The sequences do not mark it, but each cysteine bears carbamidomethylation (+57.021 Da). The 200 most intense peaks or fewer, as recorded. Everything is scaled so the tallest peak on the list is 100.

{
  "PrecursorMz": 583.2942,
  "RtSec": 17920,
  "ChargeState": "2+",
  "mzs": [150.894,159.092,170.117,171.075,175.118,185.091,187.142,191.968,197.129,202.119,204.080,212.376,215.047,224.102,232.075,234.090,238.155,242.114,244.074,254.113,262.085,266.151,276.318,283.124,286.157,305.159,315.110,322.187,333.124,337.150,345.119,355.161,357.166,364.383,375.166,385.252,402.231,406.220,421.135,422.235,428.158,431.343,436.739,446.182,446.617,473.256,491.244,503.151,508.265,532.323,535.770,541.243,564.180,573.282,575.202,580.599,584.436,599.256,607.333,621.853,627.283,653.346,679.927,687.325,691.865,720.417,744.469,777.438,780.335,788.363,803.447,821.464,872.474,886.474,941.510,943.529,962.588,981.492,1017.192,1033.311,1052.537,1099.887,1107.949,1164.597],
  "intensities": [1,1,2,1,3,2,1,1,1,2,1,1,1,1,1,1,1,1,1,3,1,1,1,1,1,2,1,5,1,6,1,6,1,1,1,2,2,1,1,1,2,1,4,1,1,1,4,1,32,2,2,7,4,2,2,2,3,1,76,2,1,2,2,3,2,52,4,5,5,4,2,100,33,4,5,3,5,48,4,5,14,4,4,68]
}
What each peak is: y6 = 821.464, y4 = 607.333, y5 = 720.417, y7 = 981.492, y3 = 508.265, y8 = 1052.537, b5-H2O = 541.243, y2 = 322.187, y1 = 175.118, b4-H2O = 428.158, b2 = 185.091, y2-NH3 = 305.159, y6-H2O = 803.447, y6-H2O++ = 402.231, internal-AC = 232.075, internal-ACT-H2O = 315.110, internal-CT = 262.085, b3 = 345.119, internal-CTI = 375.166, internal-ACT = 333.124, internal-AC-CO = 204.080, internal-VW = 286.157, internal-CT-H2O = 244.074, internal-CT-CO = 234.090, imm. W = 159.092
Rank 1: [Acetyl]-AACTIVWFR 0.99
Modifications: acetylation on the N-terminus
Precursor mass error: -1.0 ppm
Matched intensity: 61%
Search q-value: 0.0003
Neutral mass: 1164.574 Da
Order not fixed by the main ion series: none

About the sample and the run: Sample organism: Physcomitrium patens. Protein digestion was performed with trypsin. MS instrument: LTQ Orbitrap Velos.